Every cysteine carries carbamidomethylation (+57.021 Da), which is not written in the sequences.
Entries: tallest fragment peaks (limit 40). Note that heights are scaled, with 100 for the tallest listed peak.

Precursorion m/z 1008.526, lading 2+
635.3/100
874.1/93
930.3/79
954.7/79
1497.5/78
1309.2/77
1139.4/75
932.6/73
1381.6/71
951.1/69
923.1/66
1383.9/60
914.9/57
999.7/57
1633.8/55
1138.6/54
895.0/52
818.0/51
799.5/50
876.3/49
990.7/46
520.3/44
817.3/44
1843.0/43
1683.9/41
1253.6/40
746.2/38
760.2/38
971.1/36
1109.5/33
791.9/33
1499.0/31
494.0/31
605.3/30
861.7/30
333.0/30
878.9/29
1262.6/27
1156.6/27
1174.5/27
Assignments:
- y3+, 333.0
- y8+, 817.3
- y11+, 1138.6
- y12+, 1253.6
- y13+, 1381.6
- y15+, 1633.8
- b5+, 520.3
- b6+, 635.3
- b16+, 1683.9
- b8-NH3+, 861.7
- y16++ or y9+, 874.1
- precursor-H2O++, 999.7
Interpretation: VAVIHDKDTYGQGIADSAR
Assignment confidence: 0.99
Modifications: none | Theoretical neutral mass: 2015.0072 Da | Cleavages seen: 7 of 18 | Order taken from the database: V1-I4, T9-G11, Q12-D16, S17-R19

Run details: Label-free quantitative proteomics of the free-living diazotroph Azotobacter chroococcum grown under nitrogen-fixing (diazotrophic) and/or phosphorus-mobilizing conditions. Cells were sampled at matched growth and consumption rates to compare proteome changes between conditions. The dataset was later reanalysed to test how statistical methods affect functional enrichment. Sample conditions: organism: Azotobacter chroococcum; strain: NCIMB 8003; material: cells. Digestion of the proteins employed trypsin. The instrument was Orbitrap Fusion, and the fragmentation method was CID. MS2 resolution: low (0.5 m/z tolerance).